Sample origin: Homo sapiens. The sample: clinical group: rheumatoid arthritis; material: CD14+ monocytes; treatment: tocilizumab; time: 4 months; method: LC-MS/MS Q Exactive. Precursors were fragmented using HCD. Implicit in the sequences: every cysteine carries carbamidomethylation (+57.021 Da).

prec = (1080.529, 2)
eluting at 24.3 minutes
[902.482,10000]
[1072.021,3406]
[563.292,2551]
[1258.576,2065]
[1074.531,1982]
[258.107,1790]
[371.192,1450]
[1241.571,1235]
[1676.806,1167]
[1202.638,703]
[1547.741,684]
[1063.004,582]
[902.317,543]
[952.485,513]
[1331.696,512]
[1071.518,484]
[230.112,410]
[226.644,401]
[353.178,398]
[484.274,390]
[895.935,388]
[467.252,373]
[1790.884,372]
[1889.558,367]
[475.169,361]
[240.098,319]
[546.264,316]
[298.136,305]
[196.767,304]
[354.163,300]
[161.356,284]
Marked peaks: 902.482 is y8, 1072.021 is p-17^2, 563.292 is y5, 1258.576 is b11, 1074.531 is y10, 258.107 is b2, 371.192 is b3, 1202.638 is y11, 1547.741 is y14, 1071.518 is p-18^2, 230.112 is a2, 353.178 is b3-18, 484.274 is b4, 467.252 is b4-17, 475.169 is int. ESEE, 240.098 is b2-18, 546.264 is y5-17, 354.163 is b3-17
Peptide call: QEILESEEKGDPNKPSGFR
Estimated confidence: very strong, 99%
Calculated monoisotopic mass: 2159.0495 Da; Bond coverage: 8 of 18; Source protein: PDZ and LIM domain protein 1 (PDLIM1, O00151); Protein positions: 220-238; Taxon: Homo sapiens